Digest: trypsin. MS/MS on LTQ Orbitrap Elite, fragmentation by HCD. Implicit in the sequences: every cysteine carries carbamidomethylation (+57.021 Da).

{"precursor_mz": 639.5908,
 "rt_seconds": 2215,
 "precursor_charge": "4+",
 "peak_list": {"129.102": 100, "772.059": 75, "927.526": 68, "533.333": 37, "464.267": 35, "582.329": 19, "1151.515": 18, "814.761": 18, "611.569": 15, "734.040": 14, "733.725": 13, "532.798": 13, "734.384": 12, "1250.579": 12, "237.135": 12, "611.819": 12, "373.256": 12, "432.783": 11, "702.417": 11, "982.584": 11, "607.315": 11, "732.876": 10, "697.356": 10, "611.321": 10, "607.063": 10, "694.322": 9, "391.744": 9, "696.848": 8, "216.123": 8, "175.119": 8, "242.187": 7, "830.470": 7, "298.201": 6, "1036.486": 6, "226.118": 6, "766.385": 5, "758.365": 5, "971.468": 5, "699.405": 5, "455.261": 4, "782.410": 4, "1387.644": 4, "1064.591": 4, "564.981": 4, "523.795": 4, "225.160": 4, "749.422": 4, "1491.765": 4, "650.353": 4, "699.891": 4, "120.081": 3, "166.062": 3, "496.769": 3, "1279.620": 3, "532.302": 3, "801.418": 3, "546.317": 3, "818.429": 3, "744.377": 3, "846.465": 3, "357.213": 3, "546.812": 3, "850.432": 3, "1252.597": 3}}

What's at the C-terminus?
It is arginine (R).

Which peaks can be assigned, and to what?
120.081 imm F
175.119 y1+
225.160 b2-NH3+
226.118 int PQ
237.135 int VH
242.187 b2+
357.213 b3+
373.256 y3+
455.261 y8-H2O++
464.267 y8++
496.769 b8++
523.795 y9-H2O++
532.798 y9++
582.329 y10++
611.321 y21++++
611.569 y21++++ iso1
611.819 y21++++ iso2
696.848 b12++
697.356 y12++
702.417 y6+
732.876 y13++
772.059 y20+++
782.410 y14++
814.761 y21+++
830.470 y7+
927.526 y8+
1064.591 y9+
1491.765 b13+

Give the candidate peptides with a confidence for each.
1. LKDANRFFVADDVHPQTLDVVR (firm)